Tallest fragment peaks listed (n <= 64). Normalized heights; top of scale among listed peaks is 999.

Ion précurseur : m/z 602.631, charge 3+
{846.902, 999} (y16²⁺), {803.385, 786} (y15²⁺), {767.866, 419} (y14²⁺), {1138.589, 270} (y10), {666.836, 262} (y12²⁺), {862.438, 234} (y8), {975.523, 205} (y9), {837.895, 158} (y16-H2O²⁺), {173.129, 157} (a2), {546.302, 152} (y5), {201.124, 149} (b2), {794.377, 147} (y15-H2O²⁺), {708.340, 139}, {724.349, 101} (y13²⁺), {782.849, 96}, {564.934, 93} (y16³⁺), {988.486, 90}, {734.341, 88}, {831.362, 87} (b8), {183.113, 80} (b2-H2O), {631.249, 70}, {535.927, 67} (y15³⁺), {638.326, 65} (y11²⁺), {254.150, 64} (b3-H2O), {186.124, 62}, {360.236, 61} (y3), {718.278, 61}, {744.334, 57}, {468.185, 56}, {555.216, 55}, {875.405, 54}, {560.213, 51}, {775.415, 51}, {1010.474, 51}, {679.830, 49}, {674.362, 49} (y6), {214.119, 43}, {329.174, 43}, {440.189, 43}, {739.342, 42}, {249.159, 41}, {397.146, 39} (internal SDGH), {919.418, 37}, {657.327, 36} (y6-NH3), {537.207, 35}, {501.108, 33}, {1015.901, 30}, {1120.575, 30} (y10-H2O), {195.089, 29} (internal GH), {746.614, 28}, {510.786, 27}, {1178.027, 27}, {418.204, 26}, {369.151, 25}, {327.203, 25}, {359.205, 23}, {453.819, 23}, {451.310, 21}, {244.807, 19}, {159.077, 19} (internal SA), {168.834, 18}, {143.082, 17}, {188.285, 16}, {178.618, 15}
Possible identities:
1. LSASDGHYISTQGEGRK	confident
Calculated monoisotopic mass: 1804.8704 Da | Intensity explained: 74% | Bonds covered: 12 of 16 | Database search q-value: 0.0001 | Observed mass: 1804.871 Da | Residues whose order the peaks leave open: S10-T11, G13-E14, G15-K17

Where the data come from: In terms of species, the sample is from Arabidopsis thaliana. The study asks how the disordered TPLATE complex subunits AtEH1 and AtEH2 drive biomolecular condensation during clathrin-mediated endocytosis in plants. Proximity labelling with AtEH1 fused to TurboID in Arabidopsis cell suspension cultures identified proximal proteins, compared against a large set of TurboID experiments with unrelated baits. The sample: strain: PSB-D; material: cell suspension culture. Enzymatic digestion was performed using trypsin. Data acquired on Q Exactive.